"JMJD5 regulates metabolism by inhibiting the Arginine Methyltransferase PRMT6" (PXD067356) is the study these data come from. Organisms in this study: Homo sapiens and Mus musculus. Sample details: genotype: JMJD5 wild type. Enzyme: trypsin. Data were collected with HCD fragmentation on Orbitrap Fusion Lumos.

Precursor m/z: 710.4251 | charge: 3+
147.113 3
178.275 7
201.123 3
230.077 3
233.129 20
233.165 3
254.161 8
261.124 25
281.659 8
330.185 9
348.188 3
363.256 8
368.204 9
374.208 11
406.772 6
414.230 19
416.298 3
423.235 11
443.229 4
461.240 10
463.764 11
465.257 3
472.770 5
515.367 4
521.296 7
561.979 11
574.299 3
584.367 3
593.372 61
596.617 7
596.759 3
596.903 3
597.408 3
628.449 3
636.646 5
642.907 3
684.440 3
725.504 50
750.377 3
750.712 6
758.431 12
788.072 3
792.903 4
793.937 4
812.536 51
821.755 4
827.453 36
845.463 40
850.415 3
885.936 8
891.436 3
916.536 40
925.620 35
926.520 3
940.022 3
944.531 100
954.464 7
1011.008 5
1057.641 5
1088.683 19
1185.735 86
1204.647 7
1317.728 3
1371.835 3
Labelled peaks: y1 at 147.11, int LS at 201.12, b4^2 at 233.13, b2 at 254.16, int PY at 261.12, b5^2 at 281.66, b6^2 at 330.19, y6^2 at 363.26, b3 at 368.20, int PYL at 374.21, y7^2 at 406.77, b8-H2O^2 at 414.23, y3 at 416.30, b8^2 at 423.24, int PYLS at 461.24, b9-H2O^2 at 463.76, b4 at 465.26, b9^2 at 472.77, y4 at 515.37, b10^2 at 521.30, y10-H2O^2 at 584.37, y10^2 at 593.37, y5 at 628.45, y11^2 at 642.91, y6 at 725.50, b7 at 758.43, y7 at 812.54, b8-H2O at 827.45, b8 at 845.46, a9 at 916.54, y8 at 925.62, b9-H2O at 926.52, b9 at 944.53, y9 at 1088.68, y10 at 1185.74, b11 at 1204.65, b12 at 1317.73, y12 at 1371.84
Best match: RPNPPPVSVPYLSPLVLRK
Confidence: very strong, 99%
Modified residues: none
Precursor mass error: +0.7 ppm
Protein match: DENN domain-containing protein 4C (DENND4C, Q5VZ89)
Residues the ladder does not order: R1-P2, L17-R18